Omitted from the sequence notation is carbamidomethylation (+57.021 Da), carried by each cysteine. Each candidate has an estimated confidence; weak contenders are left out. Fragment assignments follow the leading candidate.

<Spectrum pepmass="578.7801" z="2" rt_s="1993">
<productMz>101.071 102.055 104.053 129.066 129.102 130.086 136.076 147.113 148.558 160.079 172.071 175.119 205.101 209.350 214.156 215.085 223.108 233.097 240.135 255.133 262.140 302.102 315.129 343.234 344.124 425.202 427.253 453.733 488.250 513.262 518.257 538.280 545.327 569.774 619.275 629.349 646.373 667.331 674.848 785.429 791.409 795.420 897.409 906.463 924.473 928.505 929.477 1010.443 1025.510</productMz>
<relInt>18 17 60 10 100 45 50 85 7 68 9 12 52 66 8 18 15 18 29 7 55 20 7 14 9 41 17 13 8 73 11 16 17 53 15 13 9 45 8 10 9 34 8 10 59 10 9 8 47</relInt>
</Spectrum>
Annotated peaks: 102.06 = Imm-E; 104.05 = Imm-M; 129.10 = y1-H2O; 130.09 = y1-NH3; 136.08 = Imm-Y; 147.11 = y1; 205.10 = a2; 215.09 = b2-H2O; 233.10 = b2; 262.14 = y2; 344.12 = b3-H2O; 425.20 = y3; 453.73 = y7-H2O++; 513.26 = y8++; 538.28 = y4; 569.77 = precursor-H2O++; 619.28 = b5; 667.33 = y5; 795.42 = y6; 906.46 = y7-H2O; 924.47 = y7; 1010.44 = b8; 1025.51 = y8
Best candidate: MTEKEIYDK
Match confidence: 0.99
Other possibilities: -
Modifications: none; Molecular formula: C50H81N11O18S; Calculated mass: 1155.5482 Da; Intensity explained: 69%; Precursor neutral mass: 1155.546 Da; Order taken from the database: none

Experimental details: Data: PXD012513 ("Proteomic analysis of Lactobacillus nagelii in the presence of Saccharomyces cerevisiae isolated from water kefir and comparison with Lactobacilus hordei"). Sample conditions: organism: Liquorilactobacillus hordei; strain: TMW 1.1822; material: whole culture cells; treatment: none (single culture); time: 10 hour; medium: water kefir medium. The proteins underwent trypsin digestion. Which instrument and fragmentation? Q Exactive HF and HCD.